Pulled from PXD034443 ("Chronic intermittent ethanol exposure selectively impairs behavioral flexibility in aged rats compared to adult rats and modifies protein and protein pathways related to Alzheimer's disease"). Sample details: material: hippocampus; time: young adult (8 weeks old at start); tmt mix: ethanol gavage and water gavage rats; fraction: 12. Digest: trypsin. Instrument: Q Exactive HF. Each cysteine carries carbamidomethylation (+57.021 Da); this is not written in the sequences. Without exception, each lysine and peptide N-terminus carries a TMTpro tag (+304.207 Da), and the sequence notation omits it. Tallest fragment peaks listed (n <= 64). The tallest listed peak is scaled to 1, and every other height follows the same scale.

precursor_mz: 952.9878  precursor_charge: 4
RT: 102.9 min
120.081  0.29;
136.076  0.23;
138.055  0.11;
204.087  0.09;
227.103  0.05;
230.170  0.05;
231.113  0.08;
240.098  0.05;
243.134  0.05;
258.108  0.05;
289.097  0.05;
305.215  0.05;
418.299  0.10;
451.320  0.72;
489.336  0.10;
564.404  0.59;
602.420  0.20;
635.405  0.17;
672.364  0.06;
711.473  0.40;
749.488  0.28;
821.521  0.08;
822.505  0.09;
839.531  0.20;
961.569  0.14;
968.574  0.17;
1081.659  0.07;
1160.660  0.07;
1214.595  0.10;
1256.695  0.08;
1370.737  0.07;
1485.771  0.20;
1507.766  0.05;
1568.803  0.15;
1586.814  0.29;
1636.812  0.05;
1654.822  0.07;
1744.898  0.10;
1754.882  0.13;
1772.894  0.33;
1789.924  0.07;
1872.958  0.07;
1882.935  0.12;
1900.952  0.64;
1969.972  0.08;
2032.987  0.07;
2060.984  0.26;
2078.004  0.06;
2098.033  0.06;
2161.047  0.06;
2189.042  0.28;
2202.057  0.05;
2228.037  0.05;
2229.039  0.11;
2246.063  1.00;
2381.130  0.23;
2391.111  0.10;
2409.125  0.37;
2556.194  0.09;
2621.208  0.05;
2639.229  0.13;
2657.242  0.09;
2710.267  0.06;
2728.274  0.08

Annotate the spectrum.
451.32 → y1
564.40 → y2
711.47 → y3
839.53 → y4
968.57 → y5
1081.66 → y6
418.30 → b1
489.34 → b2
602.42 → b3
749.49 → b4
961.57 → b6
1256.70 → b9
1370.74 → b10
1485.77 → b11
1586.81 → b12
1772.89 → b13
1900.95 → b14
2060.98 → b15
2189.04 → b16
2246.06 → b17
2409.13 → b18
2556.19 → b19
2657.24 → b20
2728.27 → b21
821.52 → y4-H2O
822.51 → y4-NH3
1568.80 → b12-H2O
1754.88 → b13-H2O
1882.94 → b14-H2O
2228.04 → b17-H2O
2229.04 → b17-NH3
2391.11 → b18-H2O
2639.23 → b20-H2O
2710.27 → b21-H2O
1744.90 → a13
1872.96 → a14
2032.99 → a15
2161.05 → a16
2381.13 → a18
240.10 → int EQ-H2O
243.13 → int LE
258.11 → int EQ
289.10 → int QC
120.08 → F immonium
136.08 → Y immonium
305.22 → intact tag

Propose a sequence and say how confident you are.
1) LAIFPDGTHNDTWQCQGYFTALEQFIK | secure, 99%

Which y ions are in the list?
y1, y2, y3, y4, y5 and y6.

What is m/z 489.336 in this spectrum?
For m/z 489.336, the assignment is b2: the first 2 residues (LA), charge 1+.

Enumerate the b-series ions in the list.
b1, b2, b3, b4, b6, b9, b10, b11, b12, b13, b14, b15, b16, b17, b18, b19, b20 and b21.

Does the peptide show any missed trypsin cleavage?
None present.